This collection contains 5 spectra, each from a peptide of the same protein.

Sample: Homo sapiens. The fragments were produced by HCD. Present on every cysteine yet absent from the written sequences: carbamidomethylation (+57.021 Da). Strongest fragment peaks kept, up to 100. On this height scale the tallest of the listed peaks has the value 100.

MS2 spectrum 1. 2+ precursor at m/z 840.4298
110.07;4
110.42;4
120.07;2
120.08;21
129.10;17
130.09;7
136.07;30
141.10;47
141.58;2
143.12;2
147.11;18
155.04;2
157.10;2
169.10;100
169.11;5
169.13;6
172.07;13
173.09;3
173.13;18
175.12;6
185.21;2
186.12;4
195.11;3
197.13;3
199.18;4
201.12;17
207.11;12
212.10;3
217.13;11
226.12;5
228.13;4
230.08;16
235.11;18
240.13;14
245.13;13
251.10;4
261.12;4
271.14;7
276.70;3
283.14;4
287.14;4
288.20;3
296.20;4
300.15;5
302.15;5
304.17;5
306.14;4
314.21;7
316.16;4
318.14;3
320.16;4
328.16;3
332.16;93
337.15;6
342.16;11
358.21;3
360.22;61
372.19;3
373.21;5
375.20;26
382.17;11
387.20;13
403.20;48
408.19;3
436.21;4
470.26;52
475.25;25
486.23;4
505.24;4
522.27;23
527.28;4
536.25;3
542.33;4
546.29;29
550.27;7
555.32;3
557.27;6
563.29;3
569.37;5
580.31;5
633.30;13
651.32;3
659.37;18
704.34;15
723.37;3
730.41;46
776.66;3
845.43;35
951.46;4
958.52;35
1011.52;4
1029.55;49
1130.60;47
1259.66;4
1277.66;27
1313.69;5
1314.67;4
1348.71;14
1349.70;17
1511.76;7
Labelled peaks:
147.11  y1 +K
360.22  y4 +GGV
475.25  y5 +D
546.29  y6 +A
659.37  y7 +L
730.41  y8 +A
845.43  y9 +D
958.52  y10 +L
1029.55  y11 +A
1130.60  y12 +T
1277.66  y13 +F
1348.71  y14 +A
1511.76  y15 +Y
169.10  b2 +PA
332.16  b3 +Y
403.20  b4 +A
550.27  b5 +F
651.32  b6 +T
129.10  y1-H2O
130.09  y1-NH3
1259.66  y13-H2O
633.30  b6-H2O
704.34  b7-H2O
141.10  a2
304.17  a3
375.20  a4
522.27  a5
157.10  int. GV
173.09  int. TA
207.11  int. AY-CO
230.08  int. DGG
235.11  int. AY
300.15  int. ALD
302.15  int. AFT-H2O
320.16  int. AFT
382.17  int. YAF
120.08  imm F
136.07  imm Y
1349.70  y14 isotope
Rank 1: PAYAFTALDALADGGVK, 0.99

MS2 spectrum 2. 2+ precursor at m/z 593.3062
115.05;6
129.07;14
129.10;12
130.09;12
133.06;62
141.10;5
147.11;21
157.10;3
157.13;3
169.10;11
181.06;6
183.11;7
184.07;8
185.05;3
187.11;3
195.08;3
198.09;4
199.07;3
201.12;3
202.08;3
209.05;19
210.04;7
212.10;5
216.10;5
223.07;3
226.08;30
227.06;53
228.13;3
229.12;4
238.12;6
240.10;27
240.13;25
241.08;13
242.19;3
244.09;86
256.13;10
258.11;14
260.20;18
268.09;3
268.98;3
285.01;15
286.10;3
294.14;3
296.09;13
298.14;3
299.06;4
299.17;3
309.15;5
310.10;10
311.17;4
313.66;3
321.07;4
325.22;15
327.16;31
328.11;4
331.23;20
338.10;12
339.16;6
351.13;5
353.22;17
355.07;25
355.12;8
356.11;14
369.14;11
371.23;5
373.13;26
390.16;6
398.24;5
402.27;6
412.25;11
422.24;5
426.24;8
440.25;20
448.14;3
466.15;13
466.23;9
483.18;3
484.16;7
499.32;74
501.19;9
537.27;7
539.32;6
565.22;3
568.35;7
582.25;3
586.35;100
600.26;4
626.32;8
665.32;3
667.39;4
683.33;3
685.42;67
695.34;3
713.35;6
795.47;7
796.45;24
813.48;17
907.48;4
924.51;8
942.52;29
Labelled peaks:
147.11  y1 +K
260.20  y2 +I
331.23  y3 +A
402.27  y4 +A
499.32  y5 +P
586.35  y6 +S
685.42  y7 +V
813.48  y8 +Q
942.52  y9 +E
244.09  b2 +DQ
373.13  b3 +E
501.19  b4 +Q
600.26  b5 +V
129.10  y1-H2O
130.09  y1-NH3
242.19  y2-H2O
568.35  y6-H2O
795.47  y8-H2O
796.45  y8-NH3
398.24  y8-H2O^2+
924.51  y9-H2O
226.08  b2-H2O
227.06  b2-NH3
355.12  b3-H2O
356.11  b3-NH3
483.18  b4-H2O
484.16  b4-NH3
582.25  b5-H2O
216.10  a2
141.10  int. PA-CO
169.10  int. PA
187.11  int. VS
228.13  int. QV
238.12  int. SPA-H2O
240.10  int. QE-H2O
240.13  int. PAA
256.13  int. SPA
258.11  int. QE
327.16  int. SPAA
353.22  int. PAAI
Rank 1: DQEQVSPAAIK, 0.99

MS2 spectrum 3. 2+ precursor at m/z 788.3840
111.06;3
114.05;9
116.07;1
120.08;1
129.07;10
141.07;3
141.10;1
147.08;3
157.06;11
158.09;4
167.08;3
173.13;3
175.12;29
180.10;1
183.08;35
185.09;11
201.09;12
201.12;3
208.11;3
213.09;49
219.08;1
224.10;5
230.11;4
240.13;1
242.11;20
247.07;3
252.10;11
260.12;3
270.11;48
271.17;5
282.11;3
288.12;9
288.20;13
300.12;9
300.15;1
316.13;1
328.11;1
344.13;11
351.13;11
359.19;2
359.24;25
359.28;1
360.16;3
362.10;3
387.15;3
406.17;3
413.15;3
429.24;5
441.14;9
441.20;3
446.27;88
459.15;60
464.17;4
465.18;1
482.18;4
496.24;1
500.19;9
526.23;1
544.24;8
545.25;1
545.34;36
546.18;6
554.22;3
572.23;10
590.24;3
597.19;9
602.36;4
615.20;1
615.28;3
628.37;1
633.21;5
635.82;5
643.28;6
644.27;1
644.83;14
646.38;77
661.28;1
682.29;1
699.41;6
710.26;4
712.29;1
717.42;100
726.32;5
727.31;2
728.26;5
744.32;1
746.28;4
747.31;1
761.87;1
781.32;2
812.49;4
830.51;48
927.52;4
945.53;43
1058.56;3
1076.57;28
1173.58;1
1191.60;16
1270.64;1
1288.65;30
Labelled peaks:
175.12  y1 +R
288.20  y2 +L
359.24  y3 +A
446.27  y4 +S
545.34  y5 +V
646.38  y6 +T
717.42  y7 +A
830.51  y8 +L
945.53  y9 +D
1076.57  y10 +M
1191.60  y11 +D
1288.65  y12 +P
644.83  y12^2+
114.05  b1 +(ac)-A
201.09  b2 +S
288.12  b3 +S
500.19  b5 +PD
158.09  y1-NH3
271.17  y2-NH3
429.24  y4-NH3
628.37  y6-H2O
699.41  y7-H2O
812.49  y8-H2O
927.52  y9-H2O
1058.56  y10-H2O
1173.58  y11-H2O
1270.64  y12-H2O
635.82  y12-H2O^2+
183.08  b2-H2O
270.11  b3-H2O
260.12  a3
167.08  int. SP-H2O
173.13  int. TV-CO
185.09  int. SP
201.12  int. TV
213.09  int. PD
219.08  int. DM-CO
247.07  int. DM
282.11  int. SPD-H2O
300.12  int. SPD
300.15  int. DLA
344.13  int. PDM
359.19  int. ATVS
360.16  int. MDL
362.10  int. DMD
387.15  int. SSPD
459.15  int. PDMD
572.23  int. PDMDL
643.28  int. PDMDLA
Rank 1: (ac)-ASSPDMDLATVSALR, 0.99

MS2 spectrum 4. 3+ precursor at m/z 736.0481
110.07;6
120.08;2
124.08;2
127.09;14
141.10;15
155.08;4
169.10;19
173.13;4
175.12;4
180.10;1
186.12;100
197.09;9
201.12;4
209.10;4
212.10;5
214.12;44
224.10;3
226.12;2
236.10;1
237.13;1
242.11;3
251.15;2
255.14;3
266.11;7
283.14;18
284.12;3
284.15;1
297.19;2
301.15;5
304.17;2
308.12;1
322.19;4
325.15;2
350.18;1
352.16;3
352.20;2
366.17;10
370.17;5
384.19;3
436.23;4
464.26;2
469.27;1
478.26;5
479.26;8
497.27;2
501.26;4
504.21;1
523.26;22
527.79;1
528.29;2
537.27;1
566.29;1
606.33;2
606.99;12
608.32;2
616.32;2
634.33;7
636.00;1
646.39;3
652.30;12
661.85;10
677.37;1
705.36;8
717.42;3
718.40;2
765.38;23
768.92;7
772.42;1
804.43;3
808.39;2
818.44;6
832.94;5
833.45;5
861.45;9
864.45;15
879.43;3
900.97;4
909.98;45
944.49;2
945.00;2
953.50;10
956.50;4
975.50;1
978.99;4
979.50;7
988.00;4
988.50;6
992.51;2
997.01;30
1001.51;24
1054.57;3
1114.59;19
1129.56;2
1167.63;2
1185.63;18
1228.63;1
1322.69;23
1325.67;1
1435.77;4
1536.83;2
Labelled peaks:
175.12  y1 +R
322.19  y2 +F
436.23  y4 +GG
523.26  y5 +S
652.30  y6 +E
765.38  y7 +L
864.45  y8 +V
1001.51  y9 +H
501.26  y9^2+
1114.59  y10 +L
1185.63  y11 +A
1322.69  y12 +H
661.85  y12^2+
1435.77  y13 +I
718.40  y13^2+
1536.83  y14 +T
768.92  y14^2+
804.43  y15^2+ +A
832.94  y16^2+ +G
861.45  y17^2+ +G
909.98  y18^2+ +P
953.50  y19^2+ +S
636.00  y19^3+
997.01  y20^2+ +S
214.12  b2 +NV
301.15  b3 +S
304.17  y2-H2O
1167.63  y11-H2O
900.97  y18-H2O^2+
944.49  y19-H2O^2+
988.00  y20-H2O^2+
988.50  y20-NH3^2+
197.09  b2-NH3
283.14  b3-H2O
284.12  b3-NH3
370.17  b4-H2O
186.12  a2
127.09  int. PG-CO
155.08  int. PG
209.10  int. HA
212.10  int. PGG
224.10  int. SPG-H2O
237.13  int. HV
242.11  int. SPG
251.15  int. IH
352.20  int. TIH
384.19  int. PGGAT
479.26  int. HVLE
497.27  int. PGGATI
110.07  imm H
120.08  imm F
945.00  y19-H2O^2+ isotope
Rank 1: NVSSPGGATIHALHVLESGGFR, 0.99

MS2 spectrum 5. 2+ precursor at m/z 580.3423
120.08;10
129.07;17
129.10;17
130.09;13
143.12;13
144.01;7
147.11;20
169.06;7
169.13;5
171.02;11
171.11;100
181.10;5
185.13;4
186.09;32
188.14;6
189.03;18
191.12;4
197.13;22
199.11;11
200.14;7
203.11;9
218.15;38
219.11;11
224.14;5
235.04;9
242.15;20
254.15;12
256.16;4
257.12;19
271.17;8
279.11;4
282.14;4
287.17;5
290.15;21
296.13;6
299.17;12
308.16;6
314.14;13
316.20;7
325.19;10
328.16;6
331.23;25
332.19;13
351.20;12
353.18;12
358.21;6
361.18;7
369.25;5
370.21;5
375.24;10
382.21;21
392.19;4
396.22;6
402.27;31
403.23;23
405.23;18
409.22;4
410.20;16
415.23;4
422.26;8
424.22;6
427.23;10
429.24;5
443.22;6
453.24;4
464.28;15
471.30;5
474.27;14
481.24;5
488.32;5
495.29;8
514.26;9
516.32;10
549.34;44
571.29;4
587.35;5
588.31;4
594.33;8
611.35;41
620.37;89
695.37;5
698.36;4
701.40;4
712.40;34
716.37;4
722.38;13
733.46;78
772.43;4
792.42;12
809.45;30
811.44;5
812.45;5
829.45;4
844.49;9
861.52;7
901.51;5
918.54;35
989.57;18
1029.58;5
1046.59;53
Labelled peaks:
147.11  y1 +K
218.15  y2 +A
331.23  y3 +L
402.27  y4 +A
549.34  y5 +F
620.37  y6 +A
733.46  y7 +L
861.52  y8 +Q
918.54  y9 +G
989.57  y10 +A
495.29  y10^2+
1046.59  y11 +G
171.11  b2 +IG
242.15  b3 +A
299.17  b4 +G
427.23  b5 +Q
611.35  b7 +LA
829.45  b9 +FA
129.10  y1-H2O
130.09  y1-NH3
200.14  y2-H2O
844.49  y8-NH3
901.51  y9-NH3
224.14  b3-H2O
409.22  b5-H2O
410.20  b5-NH3
594.33  b7-NH3
811.44  b9-H2O
143.12  a2
271.17  a4
129.07  int. GA
185.13  int. LA
186.09  int. GQ
191.12  int. AF-CO
219.11  int. AF
256.16  int. ALA
257.12  int. AGQ
290.15  int. AFA
314.14  int. GAGQ
332.19  int. LAF
370.21  int. AGQL
403.23  int. LAFA
120.08  imm F
812.45  b9-H2O isotope
Rank 1: IGAGQLAFALAK, 0.99

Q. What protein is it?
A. Pyrroline-5-carboxylate reductase 1, mitochondrial (PYCR1, P32322).

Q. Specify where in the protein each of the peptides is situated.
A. IGAGQLAFALAK (6-17), ASSPDMDLATVSALR (32-46), PAYAFTALDALADGGVK (178-194), NVSSPGGATIHALHVLESGGFR (230-251), DQEQVSPAAIK (273-283).

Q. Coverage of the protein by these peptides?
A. Residue count: 77 covered of 319 total (24%).